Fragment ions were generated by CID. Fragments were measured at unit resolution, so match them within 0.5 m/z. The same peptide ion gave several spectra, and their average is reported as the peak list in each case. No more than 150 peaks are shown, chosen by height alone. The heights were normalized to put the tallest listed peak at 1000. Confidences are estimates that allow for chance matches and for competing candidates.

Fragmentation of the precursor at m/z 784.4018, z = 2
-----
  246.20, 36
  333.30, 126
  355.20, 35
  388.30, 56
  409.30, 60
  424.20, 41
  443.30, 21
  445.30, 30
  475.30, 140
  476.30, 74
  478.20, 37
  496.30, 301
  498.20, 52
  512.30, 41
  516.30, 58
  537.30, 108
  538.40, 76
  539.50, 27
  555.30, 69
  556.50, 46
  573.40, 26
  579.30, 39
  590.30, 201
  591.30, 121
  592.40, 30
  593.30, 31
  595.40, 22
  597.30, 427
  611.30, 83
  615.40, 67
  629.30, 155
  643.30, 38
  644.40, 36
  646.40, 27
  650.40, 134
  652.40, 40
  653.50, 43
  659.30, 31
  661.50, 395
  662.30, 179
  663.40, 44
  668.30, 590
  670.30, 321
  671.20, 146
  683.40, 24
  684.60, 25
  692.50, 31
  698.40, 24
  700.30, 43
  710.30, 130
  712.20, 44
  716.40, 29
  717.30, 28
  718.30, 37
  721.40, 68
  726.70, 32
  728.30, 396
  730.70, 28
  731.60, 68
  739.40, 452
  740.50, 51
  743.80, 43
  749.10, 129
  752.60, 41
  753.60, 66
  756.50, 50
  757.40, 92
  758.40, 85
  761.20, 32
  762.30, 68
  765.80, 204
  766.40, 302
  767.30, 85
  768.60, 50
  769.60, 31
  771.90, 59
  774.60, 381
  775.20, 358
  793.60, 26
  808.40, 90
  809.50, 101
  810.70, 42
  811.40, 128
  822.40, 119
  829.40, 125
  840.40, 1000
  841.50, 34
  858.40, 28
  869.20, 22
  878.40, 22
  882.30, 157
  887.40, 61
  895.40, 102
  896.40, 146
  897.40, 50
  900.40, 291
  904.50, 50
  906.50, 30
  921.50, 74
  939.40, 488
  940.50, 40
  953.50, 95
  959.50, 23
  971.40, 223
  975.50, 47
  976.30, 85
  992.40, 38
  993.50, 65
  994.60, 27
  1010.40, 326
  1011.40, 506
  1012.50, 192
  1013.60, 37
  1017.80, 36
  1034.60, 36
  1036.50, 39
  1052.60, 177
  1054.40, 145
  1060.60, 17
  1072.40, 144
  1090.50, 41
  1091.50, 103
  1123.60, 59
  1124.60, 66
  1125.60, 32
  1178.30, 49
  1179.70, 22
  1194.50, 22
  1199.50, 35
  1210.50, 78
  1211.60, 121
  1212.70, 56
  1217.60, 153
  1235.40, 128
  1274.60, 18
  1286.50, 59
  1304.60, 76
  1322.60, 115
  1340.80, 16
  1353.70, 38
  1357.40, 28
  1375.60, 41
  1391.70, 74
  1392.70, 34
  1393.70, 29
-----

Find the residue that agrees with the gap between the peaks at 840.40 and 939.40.
The two peaks differ by 99.00; this matches valine (V), residue mass 99.07.

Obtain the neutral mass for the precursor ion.
1566.789 Da, which is the difference m/z − 1.00728 multiplied by 2.

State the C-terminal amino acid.
R = arginine.

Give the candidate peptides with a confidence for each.
ITDDALVTAATYSAR (secure, 99%)

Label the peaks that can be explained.
246.20  y2
333.30  y3
496.30  y4
597.30  y5
668.30  y6
739.40  y7
840.40  y8
939.40  y9
1052.60  y10
1123.60  y11
1353.70  y13
445.30  b4
516.30  b5
629.30  b6
829.40  b8
900.40  b9
971.40  b10
1072.40  b11
1322.60  b13
1393.70  b14
478.20  y4-H2O
579.30  y5-H2O
650.40  y6-H2O
721.40  y7-H2O
822.40  y8-H2O
921.50  y9-H2O
1034.60  y10-H2O
498.20  b5-H2O
611.30  b6-H2O
710.30  b7-H2O
811.40  b8-H2O
953.50  b10-H2O
1217.60  b12-H2O
1304.60  b13-H2O
1375.60  b14-H2O
728.30  b7 or y14(2+)
775.20  p-H2O(2+)
740.50  y7 iso1
841.50  y8 iso1
940.50  y9 iso1

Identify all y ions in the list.
y2, y3, y4, y5, y6, y7, y8, y9, y10, y11 and y13.

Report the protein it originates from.
Heat shock protein 78, mitochondrial (hsp78, O74402), residues 298 to 312.

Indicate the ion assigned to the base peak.
The ion observed at m/z 840.40 is y8. It represents the last 8 residues (TAATYSAR), charge 1+.